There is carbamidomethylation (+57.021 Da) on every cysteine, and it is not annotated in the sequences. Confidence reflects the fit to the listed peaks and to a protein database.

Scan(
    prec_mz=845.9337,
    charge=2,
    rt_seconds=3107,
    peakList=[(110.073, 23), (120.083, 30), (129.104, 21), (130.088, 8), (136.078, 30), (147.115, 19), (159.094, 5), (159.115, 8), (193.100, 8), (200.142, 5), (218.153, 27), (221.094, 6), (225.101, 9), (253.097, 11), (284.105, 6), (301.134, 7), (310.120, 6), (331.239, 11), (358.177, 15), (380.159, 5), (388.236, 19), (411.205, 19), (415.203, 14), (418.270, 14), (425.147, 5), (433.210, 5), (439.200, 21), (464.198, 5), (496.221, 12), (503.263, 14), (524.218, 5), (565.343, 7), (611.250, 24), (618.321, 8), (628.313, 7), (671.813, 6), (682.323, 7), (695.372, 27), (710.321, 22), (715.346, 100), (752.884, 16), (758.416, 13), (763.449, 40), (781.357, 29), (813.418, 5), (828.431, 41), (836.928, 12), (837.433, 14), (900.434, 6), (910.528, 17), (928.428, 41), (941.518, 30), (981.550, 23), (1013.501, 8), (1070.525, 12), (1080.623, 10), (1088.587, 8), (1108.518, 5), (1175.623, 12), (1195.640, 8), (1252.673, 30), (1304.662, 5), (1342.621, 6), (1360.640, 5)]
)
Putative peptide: SVDHGDVAFPTFSLAK (confidence 99%)
PTMs: none
Molecular formula: C77H115N19O24
Calculated monoisotopic mass: 1689.8362 Da
Error: +9.8 ppm
Cleavages seen: 13 of 15
Protein's organism: Carnobacterium divergens
Neutral mass: 1689.853 Da
Stretches of unproven order: S1-V2, P10-T11
Fragment annotation: {"110.073": "H immonium", "120.083": "F immonium", "129.104": "y1-H2O", "130.088": "y1-NH3", "147.115": "y1", "159.115": "a2", "200.142": "y2-H2O", "218.153": "y2", "225.101": "int. DH-CO", "253.097": "int. DH", "310.120": "int. DHG", "331.239": "y3", "411.205": "a4", "418.270": "y4", "425.147": "int. DHGD", "439.200": "b4", "496.221": "b5", "565.343": "y5", "611.250": "b6", "618.321": "y12-NH3 2+", "671.813": "b13-H2O 2+", "682.323": "a7", "695.372": "y13 2+", "710.321": "b7", "752.884": "y14 2+", "763.449": "y7", "781.357": "b8", "836.928": "precursor-H2O 2+", "837.433": "precursor-H2O 2+ isotope", "900.434": "a9", "928.428": "b9", "981.550": "y9", "1080.623": "y10", "1108.518": "b11-H2O", "1195.640": "y11", "1252.673": "y12", "1342.621": "b13-H2O", "1360.640": "b13"}
Further peaks fit a co-eluting peptide: GALKEEANAEGYESFIIPDDVGGR (3+), giving y4 388.236, y5 503.263, y7 715.346, b8 813.418, y8 828.431, y9 941.518, b10 1013.501, b11 1070.525, y10 1088.587, y11 1175.623, y12 1304.662

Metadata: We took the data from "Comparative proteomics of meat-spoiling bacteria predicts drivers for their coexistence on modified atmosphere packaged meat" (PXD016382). Sample conditions: material: bacterial cells; medium: meat simulation medium; time: exponential growth phase. The digesting enzyme was trypsin. The mass spectrometer used was Q Exactive HF-X, with HCD as the fragmentation method.